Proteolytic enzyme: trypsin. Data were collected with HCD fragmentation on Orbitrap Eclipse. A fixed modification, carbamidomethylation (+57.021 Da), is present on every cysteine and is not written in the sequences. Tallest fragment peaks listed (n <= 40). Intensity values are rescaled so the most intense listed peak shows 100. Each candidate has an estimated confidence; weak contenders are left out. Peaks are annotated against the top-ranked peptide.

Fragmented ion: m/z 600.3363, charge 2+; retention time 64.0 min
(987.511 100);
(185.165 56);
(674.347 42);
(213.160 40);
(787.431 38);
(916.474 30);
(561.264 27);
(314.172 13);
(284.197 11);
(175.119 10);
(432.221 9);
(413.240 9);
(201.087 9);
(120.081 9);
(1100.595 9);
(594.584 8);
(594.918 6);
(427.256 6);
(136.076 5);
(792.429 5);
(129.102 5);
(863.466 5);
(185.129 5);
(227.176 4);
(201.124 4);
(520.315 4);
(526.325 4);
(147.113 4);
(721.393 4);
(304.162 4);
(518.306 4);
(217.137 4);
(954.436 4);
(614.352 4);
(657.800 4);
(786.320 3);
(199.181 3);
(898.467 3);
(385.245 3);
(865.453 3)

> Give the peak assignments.
175.119 (y1), 185.129 (int(LA)), 185.165 (a2), 199.181 (int(LL-CO)), 201.087 (int(AE)), 213.160 (b2), 227.176 (int(LL)), 284.197 (b3), 304.162 (y2), 314.172 (int(LAE)), 385.245 (a4), 413.240 (b4), 427.256 (int(LAEL)), 432.221 (y3), 526.325 (b5), 561.264 (y4), 674.347 (y5), 787.431 (y6), 898.467 (y7-H2O), 916.474 (y7), 987.511 (y8), 1100.595 (y9)

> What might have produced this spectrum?
VLAELLEQER
Conf.: very strong

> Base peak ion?
The peak at m/z 987.511 belongs to y8, i.e. the last 8 residues (AELLEQER), charge 1+.

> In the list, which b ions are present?
b2, b3, b4 and b5.